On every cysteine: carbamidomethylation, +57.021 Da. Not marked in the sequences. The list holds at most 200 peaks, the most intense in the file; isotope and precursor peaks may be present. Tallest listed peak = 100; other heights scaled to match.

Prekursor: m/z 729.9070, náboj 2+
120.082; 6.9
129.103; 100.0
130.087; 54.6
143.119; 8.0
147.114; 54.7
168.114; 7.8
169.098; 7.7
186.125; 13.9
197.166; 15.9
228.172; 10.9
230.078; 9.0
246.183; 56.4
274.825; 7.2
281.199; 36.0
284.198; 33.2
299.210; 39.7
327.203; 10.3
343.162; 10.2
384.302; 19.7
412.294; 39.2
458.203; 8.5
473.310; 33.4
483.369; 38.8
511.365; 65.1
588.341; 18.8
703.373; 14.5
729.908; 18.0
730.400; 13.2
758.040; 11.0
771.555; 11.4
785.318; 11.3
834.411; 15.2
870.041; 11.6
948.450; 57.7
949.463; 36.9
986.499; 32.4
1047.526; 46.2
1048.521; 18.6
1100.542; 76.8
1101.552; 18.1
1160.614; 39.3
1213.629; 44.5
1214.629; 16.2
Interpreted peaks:
mz,ion
129.103,y1-H2O
1100.542,b10
511.365,b5
948.450,y8
246.183,y2
147.114,y1
130.087,y1-NH3
1047.526,y9
1213.629,b11
299.210,b3
1160.614,y10
412.294,b4
483.369,a5
281.199,b3-H2O
473.310,y4
284.198,int. GIL
986.499,b9
384.302,a4
588.341,y5
1048.521,y9 isotope
1101.552,b10 isotope
729.908,prec++
1214.629,b11 isotope
834.411,y7
703.373,y6
186.125,b2
228.172,y2-H2O
327.203,int. LVN
343.162,int. DNI
230.078,int. DN
168.114,b2-H2O
169.098,b2-NH3
Candidates, best first: {"KGILVNMDDNIVK": "near certain, 99%"}
Share of listed intensity explained: 88%; Cleavages seen: 11 of 12; Source protein: Grainyhead-like protein 1 homolog (GRHL1, Q9NZI5); Protein positions: 580-592; Residues whose order the peaks leave open: K1-G2

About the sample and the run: Species: Homo sapiens. The sample was digested using trypsin. The peptide ions were fragmented by HCD.